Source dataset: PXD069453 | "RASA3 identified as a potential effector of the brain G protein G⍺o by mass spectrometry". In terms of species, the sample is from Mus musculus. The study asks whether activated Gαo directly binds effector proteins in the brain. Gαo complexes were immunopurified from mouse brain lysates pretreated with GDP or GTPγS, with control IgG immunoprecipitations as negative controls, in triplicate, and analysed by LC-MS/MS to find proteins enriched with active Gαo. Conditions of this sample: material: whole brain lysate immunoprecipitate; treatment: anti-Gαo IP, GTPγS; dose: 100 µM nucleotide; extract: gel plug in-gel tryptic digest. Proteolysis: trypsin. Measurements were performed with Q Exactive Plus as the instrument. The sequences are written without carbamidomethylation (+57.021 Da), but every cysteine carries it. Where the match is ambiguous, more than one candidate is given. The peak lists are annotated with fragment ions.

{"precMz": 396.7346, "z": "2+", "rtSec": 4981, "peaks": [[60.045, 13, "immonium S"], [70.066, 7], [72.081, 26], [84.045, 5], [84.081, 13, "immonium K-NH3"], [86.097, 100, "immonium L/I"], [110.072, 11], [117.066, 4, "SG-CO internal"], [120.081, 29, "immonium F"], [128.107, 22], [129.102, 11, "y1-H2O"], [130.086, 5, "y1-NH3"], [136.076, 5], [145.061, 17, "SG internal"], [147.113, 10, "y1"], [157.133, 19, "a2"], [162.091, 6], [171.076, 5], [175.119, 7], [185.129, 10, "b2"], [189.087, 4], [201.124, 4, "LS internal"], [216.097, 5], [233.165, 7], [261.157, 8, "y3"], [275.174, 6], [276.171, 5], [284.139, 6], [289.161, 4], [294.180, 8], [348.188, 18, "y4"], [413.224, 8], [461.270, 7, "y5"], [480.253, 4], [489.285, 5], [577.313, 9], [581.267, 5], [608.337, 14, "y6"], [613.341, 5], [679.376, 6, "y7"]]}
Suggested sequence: LAFLSGGK
P(correct): 99%
Alternatives: none
Chemical formula: C37H61N9O10; Monoisotopic mass: 791.4541 Da; Precursor error: +0.6 ppm; Cleavages seen: 6 of 7; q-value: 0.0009; Taxon: Mus musculus